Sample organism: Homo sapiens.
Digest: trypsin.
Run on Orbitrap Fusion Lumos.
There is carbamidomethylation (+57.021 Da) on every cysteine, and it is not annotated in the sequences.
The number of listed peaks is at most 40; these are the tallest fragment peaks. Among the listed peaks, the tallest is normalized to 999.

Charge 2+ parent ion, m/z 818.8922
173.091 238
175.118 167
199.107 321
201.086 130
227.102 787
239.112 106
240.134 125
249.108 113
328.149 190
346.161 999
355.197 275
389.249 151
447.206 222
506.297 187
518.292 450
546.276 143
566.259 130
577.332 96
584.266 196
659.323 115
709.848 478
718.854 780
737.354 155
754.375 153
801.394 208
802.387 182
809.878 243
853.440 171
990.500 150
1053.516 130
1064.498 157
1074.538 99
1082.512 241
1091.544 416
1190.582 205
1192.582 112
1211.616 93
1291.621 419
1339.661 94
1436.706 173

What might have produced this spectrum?
AEPEKNGEVVHTPET
Reliability: 99%
Runners-up: none close

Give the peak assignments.
a2+ 173.09, internal TP 199.11, b2+ 201.09, internal EP 227.10, internal HT 239.11, y2+ 249.11, y3-H2O+ 328.15, y3+ 346.16, internal PEK 355.20, y4+ 447.21, y5-H2O+ 566.26, y5+ 584.27, y13-H2O++ 709.85, y13++ 718.85, precursor-H2O++ 809.88, b10+ 1053.52, y10-H2O+ 1064.50, y10+ 1082.51, b11+ 1190.58, y11-H2O+ 1192.58, b12+ 1291.62, y12+ 1339.66, y13+ 1436.71